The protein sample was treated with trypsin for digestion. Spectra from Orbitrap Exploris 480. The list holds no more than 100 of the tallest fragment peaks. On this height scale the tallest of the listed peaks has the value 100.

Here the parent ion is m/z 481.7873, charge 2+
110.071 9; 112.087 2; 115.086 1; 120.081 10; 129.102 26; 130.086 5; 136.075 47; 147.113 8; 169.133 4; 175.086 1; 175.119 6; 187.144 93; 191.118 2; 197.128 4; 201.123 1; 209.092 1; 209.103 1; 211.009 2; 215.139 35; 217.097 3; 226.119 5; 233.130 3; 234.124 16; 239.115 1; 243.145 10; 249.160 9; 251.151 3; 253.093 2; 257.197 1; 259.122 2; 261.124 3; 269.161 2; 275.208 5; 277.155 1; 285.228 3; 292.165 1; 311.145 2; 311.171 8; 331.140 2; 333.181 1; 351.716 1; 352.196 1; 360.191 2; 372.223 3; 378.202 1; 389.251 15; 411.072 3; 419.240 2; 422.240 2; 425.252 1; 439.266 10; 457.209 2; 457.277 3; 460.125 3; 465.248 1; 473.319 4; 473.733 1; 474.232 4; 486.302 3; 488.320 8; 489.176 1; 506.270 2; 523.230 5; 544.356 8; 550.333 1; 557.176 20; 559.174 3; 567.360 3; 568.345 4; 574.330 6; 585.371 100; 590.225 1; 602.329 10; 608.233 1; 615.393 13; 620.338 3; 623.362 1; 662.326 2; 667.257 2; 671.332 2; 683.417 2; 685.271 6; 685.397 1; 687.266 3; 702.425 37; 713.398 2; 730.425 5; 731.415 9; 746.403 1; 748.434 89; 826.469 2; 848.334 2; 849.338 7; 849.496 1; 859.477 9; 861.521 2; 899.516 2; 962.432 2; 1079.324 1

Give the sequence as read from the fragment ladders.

The precursor has m/z 481.7873 and charge 2+, which gives a neutral mass of 961.560 Da.

Starting from water plus a proton (19.018), the y series reads from the C-terminus:
y1 147.113: +128.095 = K
y2 275.208: +128.095 = K
y3 389.251: +114.043 = N
y4 488.320: +99.069 = V
y5 585.371: +97.051 = P
y6 748.434: +163.063 = Y
y7 861.521: +113.087 = L/I
Gap between the last y ion and the whole peptide (MH+): 101.05 = T

From a start of one proton (1.007), the b ions read from the N-terminal end:
b2 215.139: +214.132 = maybe L/I + T; order not shown
b3 378.202: +163.063 = Y

It matches TLYPVNKK, which is 961.560 Da by calculation. Telling L from I takes more than these masses.

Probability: 99%
Identified fragments: {"y1+": 147.113, "y2+": 275.208, "y3+": 389.251, "y4+": 488.320, "y5+": 585.371, "y6+": 748.434, "y7+": 861.521, "b2+": 215.139, "b3+": 378.202, "y1-H2O+": 129.102, "y1-NH3+": 130.086, "y2-H2O+": 257.197, "y3-NH3+": 372.223, "y5-NH3+": 568.345, "y6-NH3+": 731.415, "b2-H2O+": 197.128, "b3-H2O+": 360.191, "a2+": 187.144, "YP-CO internal": 233.130, "NK internal": 243.145, "LY-CO internal": 249.160, "YP internal": 261.124, "LY internal": 277.155, "PVN internal": 311.171, "PVNK internal": 439.266, "YPVN internal": 474.232, "immonium Y": 136.075}